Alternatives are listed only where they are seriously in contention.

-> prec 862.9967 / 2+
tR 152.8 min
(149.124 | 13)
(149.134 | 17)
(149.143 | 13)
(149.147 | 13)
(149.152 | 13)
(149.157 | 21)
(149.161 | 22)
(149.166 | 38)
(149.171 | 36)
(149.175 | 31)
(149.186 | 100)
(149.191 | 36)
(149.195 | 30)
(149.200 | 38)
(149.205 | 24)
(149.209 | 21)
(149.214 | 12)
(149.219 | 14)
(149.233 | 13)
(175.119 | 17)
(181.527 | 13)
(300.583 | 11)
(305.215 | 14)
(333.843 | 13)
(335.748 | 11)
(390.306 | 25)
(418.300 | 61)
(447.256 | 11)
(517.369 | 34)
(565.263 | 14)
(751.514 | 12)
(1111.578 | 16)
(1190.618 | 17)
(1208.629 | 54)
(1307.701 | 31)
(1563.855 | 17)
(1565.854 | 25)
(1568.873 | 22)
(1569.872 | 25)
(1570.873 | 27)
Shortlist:
- [TMTpro]-LVPSSYSAAVASLR (very likely)
Error: -0.3 ppm | Intensity explained: 28% | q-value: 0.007 | Source protein: Calcium-transporting ATPase (Atp2b4, E9Q828) | Location: 1132-1145 | Species: Mus musculus
Assigned peaks: y1 175.119, y11 1111.578, y12 1208.629, y13 1307.701, b1 418.300, b2 517.369, y12-H2O 1190.618, a1 390.306, cleaved tag 305.215

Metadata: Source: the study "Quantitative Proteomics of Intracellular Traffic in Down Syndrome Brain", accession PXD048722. The sample originates from Mus musculus. The enzyme used for digestion was trypsin. Data acquired on Orbitrap Fusion.